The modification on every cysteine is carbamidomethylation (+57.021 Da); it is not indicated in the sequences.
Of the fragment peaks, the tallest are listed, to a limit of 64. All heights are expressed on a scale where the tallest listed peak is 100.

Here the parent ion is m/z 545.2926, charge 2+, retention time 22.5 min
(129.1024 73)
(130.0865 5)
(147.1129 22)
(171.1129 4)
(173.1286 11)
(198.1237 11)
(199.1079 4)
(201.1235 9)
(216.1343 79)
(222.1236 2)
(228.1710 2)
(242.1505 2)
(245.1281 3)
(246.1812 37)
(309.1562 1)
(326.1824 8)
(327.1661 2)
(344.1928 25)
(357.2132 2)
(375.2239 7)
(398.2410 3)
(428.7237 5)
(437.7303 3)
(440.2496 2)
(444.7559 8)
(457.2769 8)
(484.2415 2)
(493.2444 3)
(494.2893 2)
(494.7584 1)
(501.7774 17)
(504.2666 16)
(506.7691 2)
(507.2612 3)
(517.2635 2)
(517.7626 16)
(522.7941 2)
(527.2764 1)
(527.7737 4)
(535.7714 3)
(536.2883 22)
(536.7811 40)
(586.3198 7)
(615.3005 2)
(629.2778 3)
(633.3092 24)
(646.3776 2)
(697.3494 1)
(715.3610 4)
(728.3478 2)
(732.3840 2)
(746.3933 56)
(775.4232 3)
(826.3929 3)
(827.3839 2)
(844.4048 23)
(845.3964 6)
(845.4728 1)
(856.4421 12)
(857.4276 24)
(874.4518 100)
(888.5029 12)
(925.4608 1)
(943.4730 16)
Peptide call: SKQLEEEVK (prob. 99%)
Chemical formula: C46H80N12O18
Error: -0.6 ppm
Backbone bonds with an ion: 8 of 8
Precursor neutral mass: 1088.571 Da
Order not shown by the fragments: none
Explained peaks:
129.1024	y(1)-H2O
130.0865	y(1)-NH3
147.1129	y(1)
198.1237	b(2)-H2O
199.1079	b(2)-NH3
216.1343	b(2)
228.1710	y(2)-H2O
242.1505	int(QL)
246.1812	y(2)
326.1824	b(3)-H2O
327.1661	b(3)-NH3
344.1928	b(3)
357.2132	y(3)-H2O
375.2239	y(3)
428.7237	y(7)-H2O++
437.7303	y(7)++
440.2496	b(4)-NH3
457.2769	b(4)
501.7774	y(8)++
504.2666	y(4)
536.2883	parent-H2O++
536.7811	parent-NH3++
586.3198	b(5)
615.3005	y(5)-H2O
633.3092	y(5)
697.3494	b(6)-H2O
715.3610	b(6)
746.3933	y(6)
826.3929	b(7)-H2O
827.3839	b(7)-NH3
844.4048	b(7)
856.4421	y(7)-H2O
857.4276	y(7)-NH3
874.4518	y(7)
925.4608	b(8)-H2O
943.4730	b(8)

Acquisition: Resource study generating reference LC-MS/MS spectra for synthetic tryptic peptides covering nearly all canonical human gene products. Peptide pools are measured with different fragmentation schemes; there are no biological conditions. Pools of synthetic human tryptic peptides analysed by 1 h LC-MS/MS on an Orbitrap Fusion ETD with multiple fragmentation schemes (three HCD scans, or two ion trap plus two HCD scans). Recorded for this sample: run type: standard. The method of fragmentation was HCD. Material: synthetic peptides.